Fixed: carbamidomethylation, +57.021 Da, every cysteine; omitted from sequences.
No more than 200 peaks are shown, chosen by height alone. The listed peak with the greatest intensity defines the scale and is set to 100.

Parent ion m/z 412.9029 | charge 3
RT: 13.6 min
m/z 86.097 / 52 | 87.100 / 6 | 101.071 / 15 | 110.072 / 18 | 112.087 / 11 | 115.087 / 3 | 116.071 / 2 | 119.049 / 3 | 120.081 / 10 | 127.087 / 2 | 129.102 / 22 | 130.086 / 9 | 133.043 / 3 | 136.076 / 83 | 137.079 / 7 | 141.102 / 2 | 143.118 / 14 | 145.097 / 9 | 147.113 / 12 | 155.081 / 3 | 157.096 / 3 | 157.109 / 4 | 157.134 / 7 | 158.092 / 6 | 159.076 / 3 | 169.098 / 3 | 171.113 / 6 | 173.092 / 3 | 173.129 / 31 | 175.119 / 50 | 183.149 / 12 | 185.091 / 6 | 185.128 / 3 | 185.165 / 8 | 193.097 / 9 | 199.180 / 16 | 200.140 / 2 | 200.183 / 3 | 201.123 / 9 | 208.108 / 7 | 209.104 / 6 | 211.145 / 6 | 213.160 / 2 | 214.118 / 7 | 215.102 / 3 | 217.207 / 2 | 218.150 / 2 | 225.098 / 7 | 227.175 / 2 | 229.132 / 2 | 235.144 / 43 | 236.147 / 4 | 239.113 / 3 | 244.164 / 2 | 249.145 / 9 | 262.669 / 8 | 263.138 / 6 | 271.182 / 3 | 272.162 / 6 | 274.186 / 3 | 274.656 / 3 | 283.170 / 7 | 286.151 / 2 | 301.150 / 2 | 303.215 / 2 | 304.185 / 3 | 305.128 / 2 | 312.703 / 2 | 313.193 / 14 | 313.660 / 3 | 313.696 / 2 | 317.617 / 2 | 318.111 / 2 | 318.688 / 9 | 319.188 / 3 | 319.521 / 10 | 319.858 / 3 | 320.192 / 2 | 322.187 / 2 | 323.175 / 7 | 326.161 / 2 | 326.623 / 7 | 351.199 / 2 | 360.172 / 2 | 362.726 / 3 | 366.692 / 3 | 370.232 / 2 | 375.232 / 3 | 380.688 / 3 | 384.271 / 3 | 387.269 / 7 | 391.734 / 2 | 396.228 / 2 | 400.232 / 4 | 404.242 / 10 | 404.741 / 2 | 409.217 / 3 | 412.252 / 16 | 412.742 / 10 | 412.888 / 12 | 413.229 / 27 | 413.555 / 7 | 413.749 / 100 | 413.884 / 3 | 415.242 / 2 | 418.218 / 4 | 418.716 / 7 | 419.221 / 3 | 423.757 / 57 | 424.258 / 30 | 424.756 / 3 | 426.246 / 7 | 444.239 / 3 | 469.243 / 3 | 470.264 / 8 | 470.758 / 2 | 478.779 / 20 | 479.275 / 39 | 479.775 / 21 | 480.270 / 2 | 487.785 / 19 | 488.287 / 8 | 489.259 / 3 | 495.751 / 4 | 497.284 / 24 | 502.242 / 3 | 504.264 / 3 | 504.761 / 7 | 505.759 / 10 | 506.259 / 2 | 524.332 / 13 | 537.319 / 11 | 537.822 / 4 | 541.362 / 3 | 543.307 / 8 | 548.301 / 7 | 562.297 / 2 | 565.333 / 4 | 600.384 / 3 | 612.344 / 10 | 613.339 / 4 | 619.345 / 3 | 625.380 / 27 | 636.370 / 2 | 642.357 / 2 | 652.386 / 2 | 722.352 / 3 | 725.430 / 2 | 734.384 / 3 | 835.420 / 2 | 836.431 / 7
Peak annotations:
175.119,y1 +R
565.333,y4 +PHR
283.170,y4++
636.370,y5 +A
318.688,y5++
375.232,y6++ +I
423.757,y7++ +P
487.785,y8++ +Q
537.319,y9++ +V
263.138,b2 +YV
157.109,y1-H2O
158.092,y1-NH3
548.301,y4-NH3
274.656,y4-NH3++
619.345,y5-NH3
415.242,y7-NH3++
479.275,y8-NH3++
235.144,a2
141.102,int(AP-CO)
157.134,int(IA-CO)
169.098,int(AP)
183.149,int(PI-CO)
185.128,int(IA)
211.145,int(PI)
86.097,Imm-L/I
101.071,Imm-Q
110.072,Imm-H
112.087,Imm-R-NH3
136.076,Imm-Y
87.100,Imm-L/I isotope
137.079,Imm-Y isotope
236.147,a2 isotope
319.188,y5++ isotope
424.258,y7++ isotope
479.775,y8-NH3++ isotope
488.287,y8++ isotope
537.822,y9++ isotope
Match: YVQPIAPHRR
Est. probability: 99%
Molecular formula: C56H89N19O13 | Calculated mass: 1235.6887 Da | Precursor mass error: -1.5 ppm | Intensity explained: 43% | Taxon: Frankia alni | Observed mass: 1235.687 Da | Residues the ladder does not order: P7-R9

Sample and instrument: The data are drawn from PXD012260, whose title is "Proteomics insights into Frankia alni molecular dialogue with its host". Taxonomy: Frankia alni ACN14a. The protein sample was treated with trypsin for digestion. Measured on Q Exactive.